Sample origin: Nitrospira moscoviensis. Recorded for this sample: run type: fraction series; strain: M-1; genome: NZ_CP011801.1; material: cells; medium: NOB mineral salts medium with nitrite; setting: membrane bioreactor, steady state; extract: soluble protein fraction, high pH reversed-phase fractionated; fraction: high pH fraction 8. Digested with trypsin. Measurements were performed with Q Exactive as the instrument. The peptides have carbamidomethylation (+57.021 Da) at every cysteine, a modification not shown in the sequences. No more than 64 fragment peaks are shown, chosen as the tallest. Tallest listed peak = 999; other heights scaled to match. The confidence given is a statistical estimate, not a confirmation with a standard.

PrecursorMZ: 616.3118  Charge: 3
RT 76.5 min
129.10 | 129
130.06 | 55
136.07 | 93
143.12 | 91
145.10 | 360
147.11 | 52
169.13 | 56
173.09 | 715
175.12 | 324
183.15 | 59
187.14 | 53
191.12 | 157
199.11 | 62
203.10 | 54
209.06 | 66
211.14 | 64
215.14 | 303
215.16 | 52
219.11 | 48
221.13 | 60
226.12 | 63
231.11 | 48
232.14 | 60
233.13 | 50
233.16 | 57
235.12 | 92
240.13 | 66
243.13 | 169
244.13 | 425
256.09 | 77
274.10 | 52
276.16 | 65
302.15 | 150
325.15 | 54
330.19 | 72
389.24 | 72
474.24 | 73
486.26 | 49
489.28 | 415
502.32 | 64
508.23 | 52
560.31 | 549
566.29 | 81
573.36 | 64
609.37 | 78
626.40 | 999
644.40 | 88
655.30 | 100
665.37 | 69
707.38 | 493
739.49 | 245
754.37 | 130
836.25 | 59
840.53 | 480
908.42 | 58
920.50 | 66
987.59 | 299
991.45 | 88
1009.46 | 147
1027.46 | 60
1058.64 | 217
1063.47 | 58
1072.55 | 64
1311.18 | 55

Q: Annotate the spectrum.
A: y1 +R 175.12 | y2 +G 232.14 | y5 +GSI 489.28 | y6 +A 560.31 | y7 +F 707.38 | b2 +HP 235.12 | b4 +IC 508.23 | b5 +F 655.30 | b6 +V 754.37 | b9 +GDT 1027.46 | b3-H2O 330.19 | b9-H2O 1009.46 | GDT-H2O internal 256.09 | GDT internal 274.10

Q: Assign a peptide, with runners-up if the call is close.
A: HPICFVGDTLFAGSIGR (99%)
Looks chimeric with: TAAFTLPLLQR, charge 2, m/z 615.86; its peaks: b2 173.09 | b3 244.13 | y5 626.40 | y7 840.53 | y8 987.59 | y9 1058.64